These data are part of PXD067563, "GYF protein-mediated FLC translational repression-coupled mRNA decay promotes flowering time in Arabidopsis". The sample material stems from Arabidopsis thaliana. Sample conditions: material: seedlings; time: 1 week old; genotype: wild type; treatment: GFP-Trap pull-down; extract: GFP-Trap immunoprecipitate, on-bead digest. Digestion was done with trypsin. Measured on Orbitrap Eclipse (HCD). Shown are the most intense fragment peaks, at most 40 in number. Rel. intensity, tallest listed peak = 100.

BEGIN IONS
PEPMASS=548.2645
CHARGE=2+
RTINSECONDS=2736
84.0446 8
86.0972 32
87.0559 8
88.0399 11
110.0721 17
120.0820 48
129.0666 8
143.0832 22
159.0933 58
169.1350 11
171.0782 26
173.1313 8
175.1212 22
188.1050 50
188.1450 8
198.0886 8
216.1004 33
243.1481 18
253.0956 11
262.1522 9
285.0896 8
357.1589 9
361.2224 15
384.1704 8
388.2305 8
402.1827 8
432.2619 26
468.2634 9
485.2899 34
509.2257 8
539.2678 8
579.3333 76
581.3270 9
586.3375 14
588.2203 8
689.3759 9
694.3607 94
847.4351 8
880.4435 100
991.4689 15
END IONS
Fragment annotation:
- 175.1212: y1 +R
- 262.1522: y2 +S
- 361.2224: y3 +V
- 432.2619: y4 +A
- 579.3333: y5 +F
- 694.3607: y6 +D
- 880.4435: y7 +W
- 216.1004: b2 +NT
- 402.1827: b3 +W
- 198.0886: b2-H2O
- 384.1704: b3-H2O
- 87.0559: a1
- 188.1050: a2
- 539.2678: prec-H2O++
- 88.0399: imm D
- 120.0820: imm F
- 159.0933: imm W
Sequence: NTWDFAVSR [99%]
Modified residues: none | Calculated monoisotopic mass: 1094.5145 Da | Error: -0.1 ppm | Share of listed intensity explained: 66% | Bond coverage: 7 of 8 | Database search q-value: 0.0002